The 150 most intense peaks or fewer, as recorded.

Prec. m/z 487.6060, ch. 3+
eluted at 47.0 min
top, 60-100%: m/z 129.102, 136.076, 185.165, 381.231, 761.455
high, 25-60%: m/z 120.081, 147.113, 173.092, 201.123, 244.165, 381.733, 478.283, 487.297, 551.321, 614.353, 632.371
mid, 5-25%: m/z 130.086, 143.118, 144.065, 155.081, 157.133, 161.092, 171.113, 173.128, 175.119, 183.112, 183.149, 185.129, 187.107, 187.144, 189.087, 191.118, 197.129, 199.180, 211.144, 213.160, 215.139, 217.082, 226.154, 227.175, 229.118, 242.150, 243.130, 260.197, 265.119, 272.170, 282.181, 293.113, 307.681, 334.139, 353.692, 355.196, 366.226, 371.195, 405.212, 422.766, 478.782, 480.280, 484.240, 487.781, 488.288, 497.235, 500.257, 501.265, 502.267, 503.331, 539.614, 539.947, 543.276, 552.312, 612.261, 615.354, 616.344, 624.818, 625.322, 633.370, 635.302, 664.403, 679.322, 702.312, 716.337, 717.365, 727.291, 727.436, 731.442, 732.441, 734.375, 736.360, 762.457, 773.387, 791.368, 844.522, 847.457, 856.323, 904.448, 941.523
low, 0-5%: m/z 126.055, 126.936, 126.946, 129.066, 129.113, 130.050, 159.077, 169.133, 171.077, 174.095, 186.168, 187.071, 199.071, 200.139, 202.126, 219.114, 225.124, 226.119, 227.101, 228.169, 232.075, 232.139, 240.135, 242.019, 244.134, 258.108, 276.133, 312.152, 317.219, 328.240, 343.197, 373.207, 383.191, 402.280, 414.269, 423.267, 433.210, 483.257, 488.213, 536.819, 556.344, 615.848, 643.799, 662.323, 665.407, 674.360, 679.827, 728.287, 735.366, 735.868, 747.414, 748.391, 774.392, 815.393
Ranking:
1. YEVKDVLIQEPK: 0.99
Calculated monoisotopic mass: 1459.7922 Da | Precursor error: +2.7 ppm | Share of listed intensity explained: 25% | Cleavages seen: 9 of 11
What each peak is: y(1)-H2O (129.10), imm Y (136.08), y(2) (244.17), y(1) (147.11), y(5) (614.35), b(6) (734.38), y(1)-NH3 (130.09), y(4) (501.27), y(3)-H2O (355.20), b(7) (847.46), b(2) (293.11), y(5) iso1 (615.35), a(2) (265.12), y(4)-NH3 (484.24), y(8) (941.52), y(2)-H2O (226.15), y(4) iso1 (502.27), b(5) (635.30), y(3)++ (187.11), y(6) (727.44), y(5)++ (307.68), internal IQE (371.20), y(4)-H2O (483.26), internal VKD (343.20), y(3) (373.21)

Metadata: The protein sample was treated with trypsin for digestion. For these spectra the fragmentation method was HCD.